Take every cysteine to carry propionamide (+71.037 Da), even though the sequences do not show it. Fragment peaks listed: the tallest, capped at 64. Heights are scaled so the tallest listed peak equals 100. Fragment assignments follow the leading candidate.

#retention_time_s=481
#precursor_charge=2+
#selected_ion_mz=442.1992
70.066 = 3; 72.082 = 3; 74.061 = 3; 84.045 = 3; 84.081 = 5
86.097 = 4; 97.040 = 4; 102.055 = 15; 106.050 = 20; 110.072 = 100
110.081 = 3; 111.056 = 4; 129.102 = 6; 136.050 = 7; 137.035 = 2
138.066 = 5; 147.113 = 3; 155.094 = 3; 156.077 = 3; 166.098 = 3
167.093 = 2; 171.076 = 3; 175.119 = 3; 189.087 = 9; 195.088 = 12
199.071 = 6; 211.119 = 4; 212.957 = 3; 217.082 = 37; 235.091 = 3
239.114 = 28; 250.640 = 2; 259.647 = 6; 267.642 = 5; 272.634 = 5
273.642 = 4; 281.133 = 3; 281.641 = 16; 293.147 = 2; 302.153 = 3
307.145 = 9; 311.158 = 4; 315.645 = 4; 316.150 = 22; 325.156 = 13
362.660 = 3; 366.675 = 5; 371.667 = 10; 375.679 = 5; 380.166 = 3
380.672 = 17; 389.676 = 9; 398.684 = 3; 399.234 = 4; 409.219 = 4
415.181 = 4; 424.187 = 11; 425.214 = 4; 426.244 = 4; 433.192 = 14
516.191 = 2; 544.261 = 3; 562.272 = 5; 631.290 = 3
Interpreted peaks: y1 = 106.050, y2 = 235.091, b2 = 239.114, b4 = 409.219, b5 = 562.272, b5++ = 281.641, b6++ = 325.156, b7++ = 389.676, y2-H2O = 217.082, b5-H2O = 544.261, b5-H2O++ = 272.634, b6-H2O = 631.290, b6-H2O++ = 316.150, b7-H2O++ = 380.672, a2 = 211.119, parent-H2O++ = 433.192, int TLGH(ox) = 425.214, immonium T = 74.061, immonium E-H2O = 84.045, immonium L/I = 86.097, immonium E = 102.055, immonium H = 110.072
Candidate: HTLGH(ox)SES [50%]
Measured neutral mass: 882.384 Da

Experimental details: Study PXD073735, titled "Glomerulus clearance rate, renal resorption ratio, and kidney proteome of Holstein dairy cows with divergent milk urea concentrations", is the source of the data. The sample was taken from Bos taurus. Digestion protease: trypsin. Run on Q Exactive HF.